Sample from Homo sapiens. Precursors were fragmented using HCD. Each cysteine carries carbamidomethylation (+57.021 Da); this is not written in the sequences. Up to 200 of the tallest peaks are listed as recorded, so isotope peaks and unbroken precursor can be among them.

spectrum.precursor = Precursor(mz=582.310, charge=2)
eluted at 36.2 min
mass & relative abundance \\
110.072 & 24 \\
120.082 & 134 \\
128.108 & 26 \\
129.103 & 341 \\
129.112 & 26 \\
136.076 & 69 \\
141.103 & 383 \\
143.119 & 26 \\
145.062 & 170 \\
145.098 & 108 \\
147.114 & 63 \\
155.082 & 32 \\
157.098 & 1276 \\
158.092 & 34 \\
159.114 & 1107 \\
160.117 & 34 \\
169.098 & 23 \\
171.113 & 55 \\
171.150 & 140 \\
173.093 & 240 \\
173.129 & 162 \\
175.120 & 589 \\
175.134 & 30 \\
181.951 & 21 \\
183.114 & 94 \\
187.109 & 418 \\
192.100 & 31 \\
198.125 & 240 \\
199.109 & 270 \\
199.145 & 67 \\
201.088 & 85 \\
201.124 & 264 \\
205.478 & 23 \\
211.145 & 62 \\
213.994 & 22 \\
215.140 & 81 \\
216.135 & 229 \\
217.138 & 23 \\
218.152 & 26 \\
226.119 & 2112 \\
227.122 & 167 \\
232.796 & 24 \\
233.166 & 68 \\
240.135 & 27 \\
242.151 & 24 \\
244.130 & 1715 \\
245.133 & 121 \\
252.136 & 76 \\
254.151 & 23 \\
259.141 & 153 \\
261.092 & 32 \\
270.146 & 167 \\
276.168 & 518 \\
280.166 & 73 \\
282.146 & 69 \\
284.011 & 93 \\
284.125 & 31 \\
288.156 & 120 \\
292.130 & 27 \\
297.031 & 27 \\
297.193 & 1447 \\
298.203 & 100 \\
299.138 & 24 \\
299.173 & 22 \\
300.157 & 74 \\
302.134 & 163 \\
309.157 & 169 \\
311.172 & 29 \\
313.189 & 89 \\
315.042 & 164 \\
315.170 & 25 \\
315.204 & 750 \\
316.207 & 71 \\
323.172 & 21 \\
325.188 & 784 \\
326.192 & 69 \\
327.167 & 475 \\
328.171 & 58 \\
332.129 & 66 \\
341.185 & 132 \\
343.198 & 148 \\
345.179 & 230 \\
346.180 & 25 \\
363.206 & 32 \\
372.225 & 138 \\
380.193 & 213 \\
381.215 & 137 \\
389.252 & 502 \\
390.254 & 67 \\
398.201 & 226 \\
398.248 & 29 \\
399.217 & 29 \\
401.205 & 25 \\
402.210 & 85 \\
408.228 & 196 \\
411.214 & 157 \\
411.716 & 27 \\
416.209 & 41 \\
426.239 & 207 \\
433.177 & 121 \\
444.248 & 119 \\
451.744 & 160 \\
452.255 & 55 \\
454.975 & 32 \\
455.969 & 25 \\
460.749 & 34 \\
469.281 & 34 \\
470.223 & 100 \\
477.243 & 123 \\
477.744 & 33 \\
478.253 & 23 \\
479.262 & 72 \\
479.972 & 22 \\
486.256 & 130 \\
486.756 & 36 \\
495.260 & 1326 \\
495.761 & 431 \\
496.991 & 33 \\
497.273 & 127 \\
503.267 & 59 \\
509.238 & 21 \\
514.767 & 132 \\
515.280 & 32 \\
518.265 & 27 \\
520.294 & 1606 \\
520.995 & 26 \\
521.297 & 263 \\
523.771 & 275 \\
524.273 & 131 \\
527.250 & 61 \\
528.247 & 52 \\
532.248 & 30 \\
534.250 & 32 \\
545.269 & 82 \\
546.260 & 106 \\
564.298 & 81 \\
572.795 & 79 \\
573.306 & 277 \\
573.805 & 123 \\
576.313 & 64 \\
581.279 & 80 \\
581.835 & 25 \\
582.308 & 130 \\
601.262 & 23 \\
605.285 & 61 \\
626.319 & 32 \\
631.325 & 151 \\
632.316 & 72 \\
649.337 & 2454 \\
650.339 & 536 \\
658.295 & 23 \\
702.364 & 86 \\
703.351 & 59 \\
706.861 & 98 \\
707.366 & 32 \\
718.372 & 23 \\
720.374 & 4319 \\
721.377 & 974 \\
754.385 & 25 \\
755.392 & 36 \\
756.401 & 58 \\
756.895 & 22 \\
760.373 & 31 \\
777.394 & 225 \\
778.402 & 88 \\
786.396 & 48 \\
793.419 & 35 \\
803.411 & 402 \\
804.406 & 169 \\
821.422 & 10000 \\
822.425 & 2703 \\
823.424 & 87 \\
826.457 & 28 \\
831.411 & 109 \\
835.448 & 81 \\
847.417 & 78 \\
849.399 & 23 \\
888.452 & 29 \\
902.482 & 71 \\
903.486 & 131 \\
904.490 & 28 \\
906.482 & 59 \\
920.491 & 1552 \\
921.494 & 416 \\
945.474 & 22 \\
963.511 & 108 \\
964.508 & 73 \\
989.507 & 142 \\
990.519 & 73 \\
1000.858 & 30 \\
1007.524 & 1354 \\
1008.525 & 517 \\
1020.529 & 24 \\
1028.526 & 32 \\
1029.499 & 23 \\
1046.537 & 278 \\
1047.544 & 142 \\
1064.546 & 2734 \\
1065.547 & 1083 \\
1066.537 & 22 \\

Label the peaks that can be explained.
  175.12 y1 +R
  276.17 y2 +T
  389.25 y3 +L
  520.29 y4 +M
  649.34 y5 +E
  720.37 y6 +A
  821.42 y7 +T
  411.21 y7++
  920.49 y8 +V
  460.75 y8++
  1007.52 y9 +S
  1064.55 y10 +G
  157.10 b2 +VG
  244.13 b3 +S
  343.20 b4 +V
  444.25 b5 +T
  515.28 b6 +A
  888.45 b9 +EML
  989.51 b10 +T
  158.09 y1-NH3
  259.14 y2-NH3
  372.23 y3-NH3
  503.27 y4-NH3
  631.33 y5-H2O
  632.32 y5-NH3
  702.36 y6-H2O
  703.35 y6-NH3
  803.41 y7-H2O
  402.21 y7-H2O++
  902.48 y8-H2O
  451.74 y8-H2O++
  495.26 y9-H2O++
  1046.54 y10-H2O
  523.77 y10-H2O++
  226.12 b3-H2O
  325.19 b4-H2O
  426.24 b5-H2O
  497.27 b6-H2O
  626.32 b7-H2O
  129.10 a2
  216.14 a3
  315.20 a4
  573.31 precursor-H2O++
  582.31 precursor++
  145.06 internal GS
  145.10 internal TA-CO
  155.08 internal TA-H2O
  159.11 internal SV-CO
  169.10 internal SV-H2O
  173.09 internal TA
  173.13 internal VT-CO
  183.11 internal VT-H2O
  187.11 internal SV
  201.09 internal AE
  201.12 internal VT
  215.14 internal LT
  217.14 internal ML-CO
  245.13 internal ML
  261.09 internal EM
  270.15 internal SVT-H2O
  284.13 internal TAE-H2O
  288.16 internal SVT
  302.13 internal TAE
  328.17 internal MLT-H2O
  332.13 internal AEM
  345.18 internal GSVT
  346.18 internal MLT
  401.21 internal VTAE
  433.18 internal TAEM
  160.12 internal SV-CO M+1
  227.12 b3-H2O M+1
  316.21 a4 M+1
  326.19 b4-H2O M+1
  390.25 y3 M+1
  411.72 y7++ M+1
  495.76 y9-H2O++ M+1
  521.30 y4 M+1
  524.27 y10-H2O++ M+1
  573.81 precursor-H2O++ M+1
  650.34 y5 M+1
  721.38 y6 M+1
  822.43 y7 M+1
  823.42 y7 M+2
  921.49 y8 M+1
  990.52 b10 M+1
  1008.53 y9 M+1
  1047.54 y10-H2O M+1
  1065.55 y10 M+1

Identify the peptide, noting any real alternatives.
VGSVTAEMLTR (0.99)

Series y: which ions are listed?
y1, y2, y3, y4, y5, y6, y7, y8, y9 and y10.

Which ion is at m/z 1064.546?
What appears at m/z 1064.546 is y10, namely the last 10 residues (GSVTAEMLTR), charge 1+.

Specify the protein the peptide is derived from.
Ubiquitin-like modifier-activating enzyme 5 (UBA5, Q9GZZ9), residues 84 to 94.

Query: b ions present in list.
b2, b3, b4, b5, b6, b9 and b10.